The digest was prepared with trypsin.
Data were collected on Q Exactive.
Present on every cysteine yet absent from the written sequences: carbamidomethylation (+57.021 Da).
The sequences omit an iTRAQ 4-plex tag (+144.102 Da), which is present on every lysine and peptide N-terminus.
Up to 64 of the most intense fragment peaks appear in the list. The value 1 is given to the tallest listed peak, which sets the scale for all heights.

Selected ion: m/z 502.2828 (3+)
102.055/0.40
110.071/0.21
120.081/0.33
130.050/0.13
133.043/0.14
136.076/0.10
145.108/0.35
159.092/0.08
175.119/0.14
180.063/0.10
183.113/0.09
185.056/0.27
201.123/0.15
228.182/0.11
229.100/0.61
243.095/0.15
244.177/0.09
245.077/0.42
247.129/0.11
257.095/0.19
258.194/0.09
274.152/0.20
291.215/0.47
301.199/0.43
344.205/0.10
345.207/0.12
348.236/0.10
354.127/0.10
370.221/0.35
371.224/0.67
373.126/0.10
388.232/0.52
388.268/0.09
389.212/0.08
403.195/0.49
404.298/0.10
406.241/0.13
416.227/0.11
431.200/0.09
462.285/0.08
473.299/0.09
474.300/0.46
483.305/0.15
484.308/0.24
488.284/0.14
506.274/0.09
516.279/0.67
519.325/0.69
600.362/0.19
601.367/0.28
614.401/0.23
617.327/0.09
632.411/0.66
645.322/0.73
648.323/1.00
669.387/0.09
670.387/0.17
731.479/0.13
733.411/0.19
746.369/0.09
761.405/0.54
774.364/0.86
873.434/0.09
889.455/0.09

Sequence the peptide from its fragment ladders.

The neutral mass is 1503.827 Da for the 3+ precursor at m/z 502.2828.

The y-ion series, read from the C-terminus, with a start of 19.018 (water plus a proton):
y2 247.129: +228.111 = possibly D + L/I, or E + V, or M + P (order not shown)
y3 519.325: +272.196 = K(+144.10)
y4 632.411: +113.086 = L/I
y5 731.479: +99.068 = V
Intact peptide (MH+) less the final y ion: 773.35 = a stretch that the mass alone does not identify

b-ion ladder, read starting at the N-terminus, from a single proton (1.007):
b1 274.152: +273.145 = E with the terminal +144.10
b2 403.195: +129.043 = E
b3 516.279: +113.084 = L/I
b4 645.322: +129.043 = E
b5 774.364: +129.042 = E
b6 873.434: +99.070 = V

Sequence with mass gaps: EELEEVLK[228.111]. Mass does not tell L from I, so L stands for either.

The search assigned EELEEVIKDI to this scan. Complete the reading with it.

The gap of 228.111 is DI, calculated 228.111.
Its calculated mass is 1503.828 Da, and the precursor gives 1503.827.

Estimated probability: 99%
What each peak is: 102.055 = imm. E; 145.108 = cleaved tag; 247.129 = y2; 274.152 = b1; 403.195 = b2; 488.284 = a3; 516.279 = b3; 519.325 = y3; 614.401 = y4-H2O; 617.327 = a4; 632.411 = y4; 645.322 = b4; 731.479 = y5; 746.369 = a5; 774.364 = b5; 873.434 = b6